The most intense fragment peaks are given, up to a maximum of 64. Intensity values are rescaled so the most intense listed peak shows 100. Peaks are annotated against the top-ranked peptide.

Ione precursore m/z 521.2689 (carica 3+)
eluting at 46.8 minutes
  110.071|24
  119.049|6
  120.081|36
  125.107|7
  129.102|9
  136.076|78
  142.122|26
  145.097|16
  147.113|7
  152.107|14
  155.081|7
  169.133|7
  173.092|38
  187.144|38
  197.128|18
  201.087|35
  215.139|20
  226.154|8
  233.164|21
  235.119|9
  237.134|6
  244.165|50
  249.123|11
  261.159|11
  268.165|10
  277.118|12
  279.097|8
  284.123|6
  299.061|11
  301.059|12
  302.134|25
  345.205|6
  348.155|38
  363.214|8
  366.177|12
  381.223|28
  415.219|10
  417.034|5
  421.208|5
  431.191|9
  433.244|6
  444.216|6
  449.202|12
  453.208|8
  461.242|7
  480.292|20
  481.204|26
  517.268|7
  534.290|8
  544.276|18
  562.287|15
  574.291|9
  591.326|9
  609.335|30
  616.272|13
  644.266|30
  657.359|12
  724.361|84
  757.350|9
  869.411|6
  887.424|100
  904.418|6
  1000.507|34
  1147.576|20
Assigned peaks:
110.071: imm. H
120.081: imm. F
129.102: y1-H2O
136.076: imm. Y
145.097: internal TA-CO
147.113: y1
155.081: internal TA-H2O
173.092: internal TA
187.144: a2
197.128: b2-H2O
201.087: internal AE
215.139: b2
226.154: y2-H2O
233.164: internal FL-CO
235.119: internal HP
237.134: internal VH
244.165: y2
249.123: internal EF-CO
261.159: internal FL
268.165: b3-H2O
277.118: internal EF
279.097: internal YD
284.123: internal TAE-H2O
302.134: internal TAE
348.155: internal AEF
363.214: y3-H2O
366.177: internal EVH
381.223: y3
415.219: b4
444.216: y7²⁺
449.202: internal TAEF
461.242: internal AEFL
480.292: y4
481.204: internal DEVH
534.290: a5
544.276: b5-H2O
562.287: b5
574.291: y9²⁺
591.326: y5-H2O
609.335: y5
657.359: b6-H2O
724.361: y6
869.411: y7-H2O
887.424: y7
1000.507: y8
1147.576: y9
Call: LTAEFLYDEVHPK
Posterior probability: 99%
Other candidates: none
Modifications: none; Precursor error: +1.6 ppm; Share of listed intensity explained: 84%; Bond coverage: 10 of 12; From protein: Twinfilin-2 (TWF2, Q6IBS0); Residues: 303-315

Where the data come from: Origin (species): Homo sapiens. For these spectra the fragmentation method was HCD.